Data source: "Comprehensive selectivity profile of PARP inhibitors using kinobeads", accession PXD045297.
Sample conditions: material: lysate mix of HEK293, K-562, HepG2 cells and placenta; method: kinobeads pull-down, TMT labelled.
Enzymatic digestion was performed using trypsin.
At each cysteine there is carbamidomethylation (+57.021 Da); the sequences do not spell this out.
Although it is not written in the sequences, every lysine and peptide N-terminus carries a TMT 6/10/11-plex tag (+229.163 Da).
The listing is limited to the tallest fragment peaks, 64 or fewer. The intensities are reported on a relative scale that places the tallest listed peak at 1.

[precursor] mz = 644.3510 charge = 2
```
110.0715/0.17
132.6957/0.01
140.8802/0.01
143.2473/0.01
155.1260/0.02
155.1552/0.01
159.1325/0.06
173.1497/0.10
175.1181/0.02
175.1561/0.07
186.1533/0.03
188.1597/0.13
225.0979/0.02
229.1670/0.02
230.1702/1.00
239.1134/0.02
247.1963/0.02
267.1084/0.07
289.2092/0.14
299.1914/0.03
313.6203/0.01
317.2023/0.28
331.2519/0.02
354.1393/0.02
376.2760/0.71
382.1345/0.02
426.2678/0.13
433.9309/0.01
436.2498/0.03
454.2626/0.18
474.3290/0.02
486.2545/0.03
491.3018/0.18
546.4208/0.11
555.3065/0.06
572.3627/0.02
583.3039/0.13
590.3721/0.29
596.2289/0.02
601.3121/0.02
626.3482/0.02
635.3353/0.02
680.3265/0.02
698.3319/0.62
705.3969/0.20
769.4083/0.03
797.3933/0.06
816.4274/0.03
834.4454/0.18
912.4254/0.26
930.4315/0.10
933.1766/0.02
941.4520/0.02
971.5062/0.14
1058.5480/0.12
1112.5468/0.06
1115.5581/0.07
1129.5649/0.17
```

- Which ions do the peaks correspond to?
  376.2760	y1 +K
491.3018	y2 +D
590.3721	y3 +V
705.3969	y4 +D
834.4454	y5 +E
971.5062	y6 +H
486.2545	y6++
317.2023	b1 +S
454.2626	b2 +H
583.3039	b3 +E
698.3319	b4 +D
797.3933	b5 +V
912.4254	b6 +D
572.3627	y3-H2O
816.4274	y5-H2O
436.2498	b2-H2O
680.3265	b4-H2O
289.2092	a1
426.2678	a2
555.3065	a3
769.4083	a5
239.1134	int. HE-CO
267.1084	int. HE
382.1345	int. HED
110.0715	Imm-H
230.1702	whole tag

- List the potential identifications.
  SHEDVDK
How sure: 0.99

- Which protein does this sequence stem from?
  Aldehyde dehydrogenase, mitochondrial (ALDH2, P05091), residues 251 to 257.

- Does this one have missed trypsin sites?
  Count: 0.

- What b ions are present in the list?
  b1, b2, b3, b4, b5 and b6.

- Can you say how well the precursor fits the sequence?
  The m/z calculates to 644.3509, so the error is +0.2 ppm.